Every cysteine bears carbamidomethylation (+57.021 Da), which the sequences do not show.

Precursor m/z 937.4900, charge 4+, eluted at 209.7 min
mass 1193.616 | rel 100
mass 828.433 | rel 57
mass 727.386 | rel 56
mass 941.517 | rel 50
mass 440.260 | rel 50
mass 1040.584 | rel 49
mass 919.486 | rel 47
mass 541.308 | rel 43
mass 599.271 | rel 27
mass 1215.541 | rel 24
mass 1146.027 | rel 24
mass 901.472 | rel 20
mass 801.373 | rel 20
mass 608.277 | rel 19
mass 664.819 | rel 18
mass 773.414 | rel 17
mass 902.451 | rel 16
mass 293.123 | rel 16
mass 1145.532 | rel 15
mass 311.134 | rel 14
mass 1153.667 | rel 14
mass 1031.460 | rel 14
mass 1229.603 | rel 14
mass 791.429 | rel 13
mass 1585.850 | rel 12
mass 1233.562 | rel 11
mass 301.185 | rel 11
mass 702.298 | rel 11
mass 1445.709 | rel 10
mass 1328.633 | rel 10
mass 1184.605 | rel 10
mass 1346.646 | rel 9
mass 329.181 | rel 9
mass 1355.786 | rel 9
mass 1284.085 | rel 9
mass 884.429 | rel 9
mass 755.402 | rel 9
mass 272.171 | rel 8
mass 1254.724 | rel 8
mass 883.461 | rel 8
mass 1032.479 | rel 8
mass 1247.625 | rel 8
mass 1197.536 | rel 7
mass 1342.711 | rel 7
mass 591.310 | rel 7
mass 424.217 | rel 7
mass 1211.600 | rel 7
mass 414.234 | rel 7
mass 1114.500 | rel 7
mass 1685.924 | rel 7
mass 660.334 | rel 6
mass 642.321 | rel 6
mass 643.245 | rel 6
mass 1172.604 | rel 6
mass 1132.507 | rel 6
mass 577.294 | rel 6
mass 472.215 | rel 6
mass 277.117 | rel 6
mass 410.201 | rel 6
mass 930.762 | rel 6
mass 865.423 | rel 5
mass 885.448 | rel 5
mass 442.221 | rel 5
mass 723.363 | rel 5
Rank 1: ATGVFTTLQPGSSIPPYNTEVTETTIVITWTPAPR via the M+1 peak [90%]
Elemental formula: C170H265N41O54; Theoretical neutral mass: 3744.9251 Da; Backbone bonds with an ion: 16 of 34; Precursor neutral mass: 3745.931 Da (M+1 peak)
Marked peaks:
ion	m/z
y2	272.171
a4	301.185
b4	329.181
y4	440.260
internal-PPYN	472.215
y5	541.308
b6	577.294
b7-H2O	660.334
y6	727.386
b8-H2O	773.414
b8	791.429
y7	828.433
b9-H2O	901.472
b9-NH3	902.451
b9	919.486
y8	941.517
y9	1040.584
y10	1153.667
y21-H2O^2+	1184.605
y21^2+	1193.616
b13-H2O	1229.603
b13	1247.625
y11	1254.724
y14	1585.850

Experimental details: Sample from Homo sapiens. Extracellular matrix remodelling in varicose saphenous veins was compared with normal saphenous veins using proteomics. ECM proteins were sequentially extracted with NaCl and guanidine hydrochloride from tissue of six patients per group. Conditions of this sample: material: saphenous vein tissue; clinical group: varicose vein; extract: 4 M guanidine hydrochloride extract. Proteins were proteolysed with trypsin. MS2 fragmentation method: HCD.